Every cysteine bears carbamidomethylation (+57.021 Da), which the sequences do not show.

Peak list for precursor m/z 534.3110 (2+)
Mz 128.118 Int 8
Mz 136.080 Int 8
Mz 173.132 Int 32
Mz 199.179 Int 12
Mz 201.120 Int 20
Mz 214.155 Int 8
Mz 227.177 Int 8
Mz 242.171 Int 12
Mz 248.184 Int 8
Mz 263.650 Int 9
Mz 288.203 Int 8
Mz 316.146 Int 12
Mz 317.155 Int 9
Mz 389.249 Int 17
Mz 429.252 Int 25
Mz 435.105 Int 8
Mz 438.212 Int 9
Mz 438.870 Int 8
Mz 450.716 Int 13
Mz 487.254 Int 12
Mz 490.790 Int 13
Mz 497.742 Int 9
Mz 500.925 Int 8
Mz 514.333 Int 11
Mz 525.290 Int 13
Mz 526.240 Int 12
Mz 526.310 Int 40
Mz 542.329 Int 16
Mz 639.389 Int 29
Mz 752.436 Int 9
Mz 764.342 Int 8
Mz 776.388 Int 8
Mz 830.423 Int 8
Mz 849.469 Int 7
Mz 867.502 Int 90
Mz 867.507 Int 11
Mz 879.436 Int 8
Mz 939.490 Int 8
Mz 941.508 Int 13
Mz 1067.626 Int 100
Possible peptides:
- SIDLIHTLR | 99%
Mods: none; Elemental formula: C47H82N14O14; Monoisotopic mass: 1066.6135 Da; Error: -5.7 ppm; Intensity explained: 49%; Bonds covered: 7 of 8; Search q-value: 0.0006; Observed mass: 1066.607 Da
Labelled peaks:
288.203 y(2)
389.249 y(3)
526.310 y(4)
263.650 y(4)(2+)
639.389 y(5)
867.507 y(7)
490.790 y(8)(2+)
201.120 b(2)
316.146 b(3)
542.329 b(5)
849.469 y(7)-H2O
173.132 a(2)
525.290 parent-H2O(2+)
1067.626 parent

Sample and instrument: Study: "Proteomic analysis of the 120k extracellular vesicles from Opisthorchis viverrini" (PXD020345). Sample organism: Opisthorchis viverrini. Experimental condition: material: 120k extracellular vesicles from adult worm excretory/secretory products; medium: RPMI 1640 with 1% glucose; extract: intravesicular cargo proteins (sonication release); fraction: gel slice 4. Cleavage enzyme: trypsin. Analysis was carried out on TripleTOF 6600.